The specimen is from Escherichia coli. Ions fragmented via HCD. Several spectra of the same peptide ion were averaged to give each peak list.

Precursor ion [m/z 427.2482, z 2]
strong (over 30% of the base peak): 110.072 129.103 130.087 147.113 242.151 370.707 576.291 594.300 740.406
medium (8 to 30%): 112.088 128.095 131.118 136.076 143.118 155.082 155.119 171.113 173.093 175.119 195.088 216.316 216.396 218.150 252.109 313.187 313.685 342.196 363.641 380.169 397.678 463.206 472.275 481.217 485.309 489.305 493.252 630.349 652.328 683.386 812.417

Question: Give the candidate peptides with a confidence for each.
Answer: IGGHQTIK 99%

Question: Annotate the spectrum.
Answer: imm H at 110.07 | y1-H2O at 129.10 | y1-NH3 at 130.09 | a2 at 143.12 | y1 at 147.11 | b2 at 171.11 | internal GH at 195.09 | internal GGH at 252.11 | y5²⁺ at 313.69 | y6²⁺ at 342.20 | y7²⁺ at 370.71 | internal GGHQ at 380.17 | y4-NH3 at 472.28 | y4 at 489.31 | b5 at 493.25 | b6-H2O at 576.29 | b6 at 594.30 | y6 at 683.39 | y7 at 740.41

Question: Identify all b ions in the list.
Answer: b2, b5 and b6.

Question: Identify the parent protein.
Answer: Regulatory protein AtoC (atoC, Q06065), residues 269 to 276.